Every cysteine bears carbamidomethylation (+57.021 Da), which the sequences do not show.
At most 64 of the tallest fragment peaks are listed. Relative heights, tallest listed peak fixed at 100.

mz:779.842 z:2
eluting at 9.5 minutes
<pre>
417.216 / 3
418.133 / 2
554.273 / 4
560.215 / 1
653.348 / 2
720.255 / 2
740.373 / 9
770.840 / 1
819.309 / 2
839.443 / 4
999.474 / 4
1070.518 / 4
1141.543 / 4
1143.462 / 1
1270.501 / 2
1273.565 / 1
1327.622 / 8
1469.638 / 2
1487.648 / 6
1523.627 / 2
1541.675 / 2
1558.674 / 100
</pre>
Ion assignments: y4 = 417.216; y5 +H = 554.273; y6 +V = 653.348; y7 +S = 740.373; y8 +V = 839.443; y9 +C = 999.474; y10 +A = 1070.518; y11 +A = 1141.543; y13 +GE = 1327.622; y14 +C = 1487.648; b4 = 418.133; b6 +AA = 560.215; b7 +C = 720.255; b8 +V = 819.309; y14-H2O = 1469.638; precursor-H2O++ = 770.840; precursor = 1558.674
Shortlist:
1. ACGEAACVSVHGANR	99%
PTMs: only the fixed ones
Molecular formula: C60H99N23O22S2
Share of listed intensity explained: 95%
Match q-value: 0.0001
Protein: Succinate dehydrogenase [ubiquinone] flavoprotein subunit, mitochondrial (PDIGIT_LOCUS4577, A0A9W4XH75)
Protein positions: 506-520
Neutral mass: 1557.669 Da
Order not shown by the fragments: G3-E4, G12-R15

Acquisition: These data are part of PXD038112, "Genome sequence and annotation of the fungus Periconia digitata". The sample material stems from Periconia digitata. The sample: strain: Y3 (CNCM I-4278); material: mycelium. Proteolytic enzyme: trypsin. Instrument for these spectra: timsTOF Pro.